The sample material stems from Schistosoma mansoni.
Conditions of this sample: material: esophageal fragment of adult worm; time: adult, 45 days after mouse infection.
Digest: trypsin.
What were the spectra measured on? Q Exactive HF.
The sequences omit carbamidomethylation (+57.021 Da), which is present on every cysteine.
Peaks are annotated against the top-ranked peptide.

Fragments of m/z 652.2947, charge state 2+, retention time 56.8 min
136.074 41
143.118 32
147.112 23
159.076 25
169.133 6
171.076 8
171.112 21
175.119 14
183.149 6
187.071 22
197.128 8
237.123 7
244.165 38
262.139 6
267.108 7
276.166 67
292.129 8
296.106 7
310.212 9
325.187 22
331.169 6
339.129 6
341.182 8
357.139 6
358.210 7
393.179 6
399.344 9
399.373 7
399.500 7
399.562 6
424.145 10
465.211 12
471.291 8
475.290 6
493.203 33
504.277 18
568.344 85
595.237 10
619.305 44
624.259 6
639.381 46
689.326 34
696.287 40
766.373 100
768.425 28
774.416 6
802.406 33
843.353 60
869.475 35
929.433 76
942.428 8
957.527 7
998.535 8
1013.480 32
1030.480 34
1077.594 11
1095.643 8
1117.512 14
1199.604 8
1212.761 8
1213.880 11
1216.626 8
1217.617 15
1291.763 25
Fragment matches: 175.12 is y1 +R | 276.17 is y2 +T | 504.28 is y4 +ID | 619.31 is y5 +D | 766.37 is y6 +F | 929.43 is y7 +Y | 1030.48 is y8 +T | 1117.51 is y9 +S | 187.07 is b2 +DA | 357.14 is b4-H2O | 159.08 is a2 | 136.07 is imm(Y)
Possible identities:
- DASTYFDIDTR, 0.99
Modifications: none
Monoisotopic mass: 1302.5728 Da
Explained intensity: 35%
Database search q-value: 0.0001
Species: Schistosoma mansoni
Precursor neutral mass: 1302.575 Da
Stretches of unproven order: D1-A2, I8-D9
Likely also present: VAPEEHPVLLTEAPLNPK (3+, m/z 652.03): 147.11 is y1 | 171.11 is b2 | 244.17 is y2 | 358.21 is y3 | 471.29 is y4 | 568.34 is y5 | 639.38 is y6 | 768.43 is y7 | 869.48 is y8 | 1095.64 is y10 | 1291.76 is y12